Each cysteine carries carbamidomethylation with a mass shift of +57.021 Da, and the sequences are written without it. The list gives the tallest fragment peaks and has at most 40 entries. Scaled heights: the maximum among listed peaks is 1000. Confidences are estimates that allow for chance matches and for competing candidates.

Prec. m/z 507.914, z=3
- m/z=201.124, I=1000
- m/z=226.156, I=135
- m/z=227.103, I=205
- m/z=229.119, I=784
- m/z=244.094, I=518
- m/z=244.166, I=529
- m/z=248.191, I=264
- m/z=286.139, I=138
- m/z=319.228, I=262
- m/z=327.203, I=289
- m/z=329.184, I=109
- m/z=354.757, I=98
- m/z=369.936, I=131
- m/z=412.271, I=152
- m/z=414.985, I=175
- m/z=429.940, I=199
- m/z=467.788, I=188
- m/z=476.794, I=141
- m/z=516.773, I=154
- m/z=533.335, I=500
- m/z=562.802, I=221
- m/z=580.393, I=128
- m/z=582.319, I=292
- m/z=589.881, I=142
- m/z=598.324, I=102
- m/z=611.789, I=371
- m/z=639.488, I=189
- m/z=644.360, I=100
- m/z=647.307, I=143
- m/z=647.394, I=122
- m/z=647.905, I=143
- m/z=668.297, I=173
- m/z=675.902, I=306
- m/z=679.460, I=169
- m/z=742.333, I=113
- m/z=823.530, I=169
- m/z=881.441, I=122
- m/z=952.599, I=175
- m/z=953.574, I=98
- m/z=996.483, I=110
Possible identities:
1. VEAPETNIDKT[+79.9663]PK | 0.99
Modified residues: phosphorylation on T11; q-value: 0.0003; Source protein: Zinc finger CCCH domain-containing protein 11A (ZC3H11A, O75152); Location: 311-323; Observed mass: 1520.720 Da; Order taken from the database: V1-E2, P4-E5, T6-I8, D9-T11, P12-K13
Ions assigned: 201.124: a(2); 226.156: y(2)-18; 229.119: b(2); 244.166: y(2); 327.203: y(3)-98; 329.184: int TNI; 562.802: y(10)-98(2+); 598.324: y(11)-98(2+); 611.789: y(10)(2+); 647.307: y(11)(2+); 668.297: y(5); 996.483: y(8)

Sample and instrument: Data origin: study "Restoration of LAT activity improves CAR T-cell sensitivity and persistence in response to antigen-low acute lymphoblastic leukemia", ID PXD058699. Source species: Homo sapiens. Recorded for this sample: strain: Jurkat (CD22BBz CAR clone) co-incubated with NALM6; material: cells; time: 15 min co-incubation; extract: phosphopeptides (TiO2 and Fe-NTA enrichment); fraction: high pH fraction 11. The protease here was trypsin. Fragmentation was carried out by HCD, with Q Exactive HF-X as the instrument.